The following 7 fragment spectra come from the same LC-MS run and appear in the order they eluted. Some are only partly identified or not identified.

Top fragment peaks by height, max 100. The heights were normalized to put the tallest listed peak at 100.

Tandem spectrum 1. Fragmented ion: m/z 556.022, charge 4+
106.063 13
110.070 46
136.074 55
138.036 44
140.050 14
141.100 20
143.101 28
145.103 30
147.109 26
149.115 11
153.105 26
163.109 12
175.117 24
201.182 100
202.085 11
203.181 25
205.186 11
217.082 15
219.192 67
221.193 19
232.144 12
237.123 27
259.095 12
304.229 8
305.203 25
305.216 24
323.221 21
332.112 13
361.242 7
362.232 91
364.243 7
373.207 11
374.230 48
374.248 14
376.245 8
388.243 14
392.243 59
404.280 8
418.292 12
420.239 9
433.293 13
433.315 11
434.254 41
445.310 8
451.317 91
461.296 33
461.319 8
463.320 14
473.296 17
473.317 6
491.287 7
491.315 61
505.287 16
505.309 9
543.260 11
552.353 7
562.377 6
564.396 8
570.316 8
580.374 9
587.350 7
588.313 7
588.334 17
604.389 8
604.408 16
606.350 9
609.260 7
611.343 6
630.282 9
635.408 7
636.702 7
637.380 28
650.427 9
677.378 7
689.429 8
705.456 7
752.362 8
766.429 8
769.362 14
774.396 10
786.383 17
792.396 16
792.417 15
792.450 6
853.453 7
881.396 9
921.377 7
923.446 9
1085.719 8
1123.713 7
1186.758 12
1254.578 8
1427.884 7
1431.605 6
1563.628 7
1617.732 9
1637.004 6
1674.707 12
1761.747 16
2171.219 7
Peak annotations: b_1 (434.254); y_1 (451.317); b_2 (505.287); b_3-H2O (588.334); b_3 (606.350); y_3 (637.380); b_4 (677.378); y_4 (766.429); b_5-H2O (774.396); b_5 (792.396); y_5 (853.453); b_6 (923.446)
Putative peptide: [iTRAQ8plex]-EATADMSEDLSEGEK[iTRAQ8plex] picked at isotope +1
Match confidence: fairly confident
Cleavages seen: 10 of 14; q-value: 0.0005; Observed mass: 2220.059 Da (M+1 peak); Stretches of unproven order: S7-L10, G13-E14

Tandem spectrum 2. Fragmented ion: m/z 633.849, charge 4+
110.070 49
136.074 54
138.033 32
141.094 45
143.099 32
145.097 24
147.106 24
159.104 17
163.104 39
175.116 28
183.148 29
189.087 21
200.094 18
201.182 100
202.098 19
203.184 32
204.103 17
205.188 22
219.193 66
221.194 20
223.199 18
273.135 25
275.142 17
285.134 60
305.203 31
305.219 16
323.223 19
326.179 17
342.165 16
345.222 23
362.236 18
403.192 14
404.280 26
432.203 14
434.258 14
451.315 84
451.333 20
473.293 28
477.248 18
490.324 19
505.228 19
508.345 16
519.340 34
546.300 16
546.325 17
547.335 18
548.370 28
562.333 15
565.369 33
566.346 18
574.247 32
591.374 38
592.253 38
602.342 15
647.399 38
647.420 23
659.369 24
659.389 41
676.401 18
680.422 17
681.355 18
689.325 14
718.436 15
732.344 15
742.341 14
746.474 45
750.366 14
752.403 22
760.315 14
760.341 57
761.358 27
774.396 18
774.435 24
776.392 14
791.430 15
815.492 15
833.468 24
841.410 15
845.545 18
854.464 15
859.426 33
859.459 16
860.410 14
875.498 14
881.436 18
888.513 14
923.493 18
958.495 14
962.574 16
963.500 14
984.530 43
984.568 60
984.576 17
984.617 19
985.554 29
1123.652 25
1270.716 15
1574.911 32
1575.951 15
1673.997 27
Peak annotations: H immonium (110.070); Y immonium (136.074); y_1 (175.116); b_2 (285.134); y_3 (345.222); b_4 (505.228); y_6 (546.300); b_5-H2O (574.247); internal TGK[iTRAQ8plex] (591.374); b_5 (592.253); y_7 (659.389); a_7 (732.344); b_7-H2O (742.341); b_7 (760.341); y_8 (774.396); b_8-H2O (841.410); b_8 (859.426); b_9 (958.495); y_17-NH3++ (962.574); y_10 (984.530); b_16-NH3++ (985.554); y_13 (1574.911); y_14 (1673.997)
Putative peptide: FHGYSPAVVTGK[iTRAQ8plex]PIDLGGSLGR
Match confidence: confident
Cleavages seen: 12 of 21; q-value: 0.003; Observed mass: 2531.367 Da; Stretches of unproven order: F1-H2, G3-Y4, P6-A7, T10-K12, P13-I14, G17-S19, L20-G21

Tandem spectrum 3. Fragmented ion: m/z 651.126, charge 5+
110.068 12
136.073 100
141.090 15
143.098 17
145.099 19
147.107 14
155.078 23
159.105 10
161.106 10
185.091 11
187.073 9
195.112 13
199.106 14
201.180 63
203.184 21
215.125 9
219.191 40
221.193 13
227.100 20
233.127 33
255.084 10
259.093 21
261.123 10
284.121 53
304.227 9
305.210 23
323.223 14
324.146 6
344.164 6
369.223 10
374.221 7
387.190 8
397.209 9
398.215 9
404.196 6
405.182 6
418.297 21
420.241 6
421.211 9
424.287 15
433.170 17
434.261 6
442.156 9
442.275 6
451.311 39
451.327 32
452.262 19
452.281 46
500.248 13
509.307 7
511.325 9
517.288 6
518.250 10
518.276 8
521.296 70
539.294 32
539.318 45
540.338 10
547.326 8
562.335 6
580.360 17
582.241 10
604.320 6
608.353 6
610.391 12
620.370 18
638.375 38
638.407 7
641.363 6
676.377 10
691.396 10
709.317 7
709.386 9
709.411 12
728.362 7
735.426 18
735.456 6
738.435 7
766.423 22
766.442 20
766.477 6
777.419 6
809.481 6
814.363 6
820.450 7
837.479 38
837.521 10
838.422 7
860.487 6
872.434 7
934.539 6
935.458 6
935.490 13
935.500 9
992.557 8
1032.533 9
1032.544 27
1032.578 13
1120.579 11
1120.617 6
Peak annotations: tag ion (305.210); internal PGEI (397.209); a_1 (424.287); internal PYN[Deamidated]G (433.170); y_1 (451.311); b_1 (452.281); a_2 (511.325); b_2-H2O (521.296); b_2 (539.318); y_2 (580.360); internal PPEEE (582.241); a_3 (610.391); b_3-H2O (620.370); b_3 (638.375); y_3-H2O (691.396); internal PYN[Deamidated]GIY (709.317); y_3 (709.411); y_9-H2O++ (728.362); b_4 (766.442); a_5 (809.481); b_5-NH3 (820.450); b_5 (837.479); b_6 (934.539); y_5 (935.500); y_6 (1032.544); b_8 (1120.579)
Putative peptide: [iTRAQ8plex]-FSVQAPGEIPYN[Deamidated]GIYYDPPEEEK[iTRAQ8plex]
Match confidence: tentative
Alternatives: [iTRAQ8plex]-FSVQAPGEIPYNGIYYDPPEEEK[iTRAQ8plex] picked at isotope +1 [doubtful]
The 1 Da shift has two readings: isotope or deamidation.
Observed mass: 3250.594 Da

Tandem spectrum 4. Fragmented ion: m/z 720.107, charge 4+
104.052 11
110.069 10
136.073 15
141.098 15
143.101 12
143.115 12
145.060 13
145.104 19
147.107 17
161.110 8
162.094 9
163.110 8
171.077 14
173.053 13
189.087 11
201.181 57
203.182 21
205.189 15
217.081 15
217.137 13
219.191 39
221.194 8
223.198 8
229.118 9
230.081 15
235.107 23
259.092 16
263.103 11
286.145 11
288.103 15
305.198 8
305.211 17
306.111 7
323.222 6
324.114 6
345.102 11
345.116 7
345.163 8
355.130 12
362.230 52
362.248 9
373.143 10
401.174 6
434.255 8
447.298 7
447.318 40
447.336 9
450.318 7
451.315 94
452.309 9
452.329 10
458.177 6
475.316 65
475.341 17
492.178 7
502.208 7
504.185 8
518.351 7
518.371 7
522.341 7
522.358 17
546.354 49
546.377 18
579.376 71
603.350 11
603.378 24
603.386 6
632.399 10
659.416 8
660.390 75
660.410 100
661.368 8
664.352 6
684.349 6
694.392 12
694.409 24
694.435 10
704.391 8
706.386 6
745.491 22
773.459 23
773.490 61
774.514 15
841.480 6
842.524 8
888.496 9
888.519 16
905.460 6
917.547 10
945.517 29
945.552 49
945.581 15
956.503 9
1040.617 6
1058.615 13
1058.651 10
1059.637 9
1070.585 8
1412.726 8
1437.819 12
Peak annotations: M immonium (104.052); internal SSM-H2O (288.103); tag ion (305.211); internal SSM (306.111); internal DGGD (345.102); b_1 (362.230); a_2 (447.318); y_1 (451.315); b_2 (475.316); a_3 (518.351); y_2 (522.358); b_3 (546.354); y_3 (579.376); b_4 (603.378); b_5 (660.390); y_4 (694.409); a_6 (745.491); b_6 (773.490); y_5 (841.480); b_7 (888.519); b_8 (945.517); y_6 (956.503); b_9-H2O (1040.617); b_9 (1058.615)
Putative peptide: [iTRAQ8plex]-GLAGGLN[Deamidated]GLNTSSMIDGGDFDGAK[iTRAQ8plex] picked at isotope +1
Match confidence: tentative
Alternatives: [iTRAQ8plex]-GLAGGLN[Deamidated]GLN[Deamidated]TSSMIDGGDFDGAK[iTRAQ8plex] [doubtful]
The 1 Da shift has two readings: isotope or deamidation.
Observed mass: 2876.399 Da (M+1 peak)

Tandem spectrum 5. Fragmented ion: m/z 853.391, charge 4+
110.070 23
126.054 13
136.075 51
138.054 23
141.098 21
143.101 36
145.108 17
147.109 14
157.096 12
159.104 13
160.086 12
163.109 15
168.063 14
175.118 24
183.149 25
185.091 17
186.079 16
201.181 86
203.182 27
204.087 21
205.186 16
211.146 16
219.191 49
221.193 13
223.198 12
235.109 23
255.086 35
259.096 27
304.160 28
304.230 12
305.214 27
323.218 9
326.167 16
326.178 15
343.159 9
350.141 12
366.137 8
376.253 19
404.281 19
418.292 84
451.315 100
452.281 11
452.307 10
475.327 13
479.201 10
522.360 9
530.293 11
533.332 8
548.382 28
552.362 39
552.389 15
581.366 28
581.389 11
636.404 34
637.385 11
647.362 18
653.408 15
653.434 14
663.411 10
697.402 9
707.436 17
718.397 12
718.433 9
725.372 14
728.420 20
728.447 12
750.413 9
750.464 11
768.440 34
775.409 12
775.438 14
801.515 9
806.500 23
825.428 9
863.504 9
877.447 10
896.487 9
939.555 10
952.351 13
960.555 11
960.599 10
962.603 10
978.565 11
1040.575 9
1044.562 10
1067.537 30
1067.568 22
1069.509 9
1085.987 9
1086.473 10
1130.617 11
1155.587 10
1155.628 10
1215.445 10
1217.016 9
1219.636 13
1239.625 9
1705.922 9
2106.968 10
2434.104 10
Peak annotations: H immonium (110.070); Y immonium (136.075); internal DPL (326.167); internal PDH (350.141); b_1 (418.292); y_1 (451.315); y_2 (552.362); b_2 (581.366); y_3 (653.408); b_3 (728.420); y_4-H2O (750.413); y_4 (768.440); y_5-H2O (863.504); y_6-H2O (960.555); y_6 (978.565); b_15++ (1085.987); b_7-CH4SO (1155.587); b_17++ (1217.016)
Putative peptide: [iTRAQ8plex]-LYFQTM[Oxidation]DPDHEDNFD[Dehydrated]FDPLDTTK[iTRAQ8plex]
Match confidence: doubtful
Alternatives: [iTRAQ8plex]-LYFQTM[Oxidation]DPDHEDNFDFD[Dehydrated]PLDTTK[iTRAQ8plex] [doubtful]; [iTRAQ8plex]-LYFQTM[Oxidation]D[Dehydrated]PDHEDNFDFDPLDTTK[iTRAQ8plex] [doubtful]; [iTRAQ8plex]-LYFQTM[Oxidation]DPD[Dehydrated]HEDNFDFDPLDTTK[iTRAQ8plex] [doubtful]
Same sequence; the site is what is uncertain.
Observed mass: 3409.535 Da

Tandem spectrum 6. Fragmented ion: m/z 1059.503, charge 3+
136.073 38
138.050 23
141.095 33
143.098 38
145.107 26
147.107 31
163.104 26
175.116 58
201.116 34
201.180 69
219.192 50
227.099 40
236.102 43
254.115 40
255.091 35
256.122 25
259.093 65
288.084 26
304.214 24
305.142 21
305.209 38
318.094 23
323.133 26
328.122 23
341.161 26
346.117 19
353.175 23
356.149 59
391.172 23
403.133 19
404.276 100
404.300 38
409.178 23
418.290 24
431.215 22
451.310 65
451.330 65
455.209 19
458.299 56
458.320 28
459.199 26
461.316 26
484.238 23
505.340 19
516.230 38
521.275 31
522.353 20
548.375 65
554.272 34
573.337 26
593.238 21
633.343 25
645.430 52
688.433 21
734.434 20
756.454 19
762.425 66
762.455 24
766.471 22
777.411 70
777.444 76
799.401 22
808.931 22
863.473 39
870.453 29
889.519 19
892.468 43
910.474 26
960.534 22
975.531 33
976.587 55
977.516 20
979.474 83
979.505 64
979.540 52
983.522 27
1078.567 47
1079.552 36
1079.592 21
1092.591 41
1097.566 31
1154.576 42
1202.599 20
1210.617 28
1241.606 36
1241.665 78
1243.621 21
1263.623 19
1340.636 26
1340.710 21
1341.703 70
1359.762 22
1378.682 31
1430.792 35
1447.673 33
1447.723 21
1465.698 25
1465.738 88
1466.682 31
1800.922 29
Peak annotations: Y immonium (136.073); y_1 (175.116); tag ion (305.209); b_1 (404.276); y_4 (458.299); y_5 (573.337); a_4 (734.434); b_4 (762.425); y_7 (777.411); b_5 (863.473); y_8 (892.468); y_9 (979.474); y_10 (1078.567); y_11 (1241.606); b_9 (1263.623); y_12 (1340.710); y_12 isotope (1341.703); b_10 (1378.682); b_11-H2O (1447.673); b_11 (1465.698)
Putative peptide: [iTRAQ8plex]-VTQETLDGDDSPSSVVYVSDGFDAVLR picked at isotope +1
Match confidence: leaning
Observed mass: 3175.487 Da (M+1 peak)

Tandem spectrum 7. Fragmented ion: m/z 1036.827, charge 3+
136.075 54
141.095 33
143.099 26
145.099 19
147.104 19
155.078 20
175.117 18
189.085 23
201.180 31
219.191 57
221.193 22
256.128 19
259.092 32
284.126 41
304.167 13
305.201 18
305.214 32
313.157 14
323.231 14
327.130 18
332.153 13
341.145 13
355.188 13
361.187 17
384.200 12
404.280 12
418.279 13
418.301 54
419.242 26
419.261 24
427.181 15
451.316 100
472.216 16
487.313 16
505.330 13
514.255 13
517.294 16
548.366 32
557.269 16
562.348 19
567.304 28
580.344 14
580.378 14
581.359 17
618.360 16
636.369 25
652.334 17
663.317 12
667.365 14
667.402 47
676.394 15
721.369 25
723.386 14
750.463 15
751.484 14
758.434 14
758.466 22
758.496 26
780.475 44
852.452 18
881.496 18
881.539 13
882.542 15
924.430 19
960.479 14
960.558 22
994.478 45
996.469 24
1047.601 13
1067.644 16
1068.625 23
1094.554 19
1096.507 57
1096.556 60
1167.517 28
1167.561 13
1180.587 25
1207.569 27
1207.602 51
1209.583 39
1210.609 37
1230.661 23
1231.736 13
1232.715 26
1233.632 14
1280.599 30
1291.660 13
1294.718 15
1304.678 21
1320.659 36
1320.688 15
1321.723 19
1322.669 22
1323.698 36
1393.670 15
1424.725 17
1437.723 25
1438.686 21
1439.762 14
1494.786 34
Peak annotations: no assignments
Putative peptide: not identified
Observed mass: 3107.459 Da

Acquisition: Species sampled: Arachis hypogaea. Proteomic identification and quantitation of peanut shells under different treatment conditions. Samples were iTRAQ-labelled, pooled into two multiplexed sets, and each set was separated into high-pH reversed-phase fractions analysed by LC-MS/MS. Recorded for this sample: run type: fraction series; material: shell; extract: high-pH reversed-phase peptide fraction; itraq channels: mixed treatment conditions. Protease: trypsin. The experiment used TripleTOF 5600 as its mass spectrometer.